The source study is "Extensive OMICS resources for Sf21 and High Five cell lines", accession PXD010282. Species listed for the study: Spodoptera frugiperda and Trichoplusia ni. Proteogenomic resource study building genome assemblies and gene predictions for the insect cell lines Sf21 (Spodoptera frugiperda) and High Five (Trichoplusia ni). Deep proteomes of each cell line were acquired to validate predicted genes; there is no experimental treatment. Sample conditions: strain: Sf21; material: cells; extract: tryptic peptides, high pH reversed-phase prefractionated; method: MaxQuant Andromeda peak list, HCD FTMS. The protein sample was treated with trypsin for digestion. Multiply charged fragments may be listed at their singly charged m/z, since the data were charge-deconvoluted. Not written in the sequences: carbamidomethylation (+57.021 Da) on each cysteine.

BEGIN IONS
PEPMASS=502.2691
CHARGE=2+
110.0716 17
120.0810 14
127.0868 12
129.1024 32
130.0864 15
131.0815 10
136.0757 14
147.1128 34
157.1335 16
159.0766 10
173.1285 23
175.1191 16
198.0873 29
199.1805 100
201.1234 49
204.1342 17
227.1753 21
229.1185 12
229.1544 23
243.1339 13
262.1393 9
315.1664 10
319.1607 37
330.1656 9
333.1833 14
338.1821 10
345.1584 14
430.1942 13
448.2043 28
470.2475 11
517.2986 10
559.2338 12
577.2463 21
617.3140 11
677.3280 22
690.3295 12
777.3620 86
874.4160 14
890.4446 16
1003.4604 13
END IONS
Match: LLSLEEGDK, 0.99
Chemical formula: C43H74N10O17
Calculated monoisotopic mass: 1002.5233 Da
Precursor error: +0.3 ppm
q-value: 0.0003
Residues the ladder does not order: none
Identified fragments: a2 (199.1805) | y7 (777.3620) | LS internal (201.1234) | y3 (319.1607) | y1 (147.1128) | y1-H2O (129.1024) | y4 (448.2043) | LS-CO internal (173.1285) | b2 (227.1753) | y5 (577.2463) | y8 (890.4446) | y1-NH3 (130.0864) | y4-H2O (430.1942) | LE internal (243.1339) | y6 (690.3295) | y5-H2O (559.2338) | y2 (262.1393) | SLE internal (330.1656)